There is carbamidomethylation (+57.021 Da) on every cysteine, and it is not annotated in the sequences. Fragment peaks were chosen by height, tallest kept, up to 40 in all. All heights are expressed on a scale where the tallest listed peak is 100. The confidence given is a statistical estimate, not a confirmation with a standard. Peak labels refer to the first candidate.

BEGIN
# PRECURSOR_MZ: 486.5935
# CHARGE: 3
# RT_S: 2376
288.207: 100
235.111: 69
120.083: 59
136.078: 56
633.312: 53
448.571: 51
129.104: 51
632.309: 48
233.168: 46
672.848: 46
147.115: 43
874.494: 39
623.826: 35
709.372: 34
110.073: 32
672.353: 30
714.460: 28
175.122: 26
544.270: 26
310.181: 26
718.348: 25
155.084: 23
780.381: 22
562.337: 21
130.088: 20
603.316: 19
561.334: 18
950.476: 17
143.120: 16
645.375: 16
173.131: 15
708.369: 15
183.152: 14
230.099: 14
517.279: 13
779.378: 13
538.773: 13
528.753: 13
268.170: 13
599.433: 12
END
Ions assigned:
147.115: y1 +K
310.181: y2 +Y
950.476: y7
544.270: y8++ +H
672.848: y11++ +SGL
709.372: b7
129.104: y1-H2O
130.088: y1-NH3
173.131: a2
110.073: immonium H
136.078: immonium Y
First choice: ISGLHSNIYYYK [strong]
PTMs: none; Formula: C69H100N16O19; Bond coverage: 6 of 11; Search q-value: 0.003; Source protein: Adapter protein MecA (mecA, A0A1D2L7U5); Protein positions: 153-164; Taxon: Brochothrix thermosphacta; Neutral mass: 1456.759 Da; Stretches of unproven order: S2-L4, S6-N7, I8-Y10

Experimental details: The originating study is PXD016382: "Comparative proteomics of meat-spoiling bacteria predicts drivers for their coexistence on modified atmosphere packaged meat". The sample: material: bacterial cells; medium: meat simulation medium; time: exponential growth phase. Proteins were digested with trypsin. The fragmentation method was HCD, and the measurements were made on Q Exactive HF-X.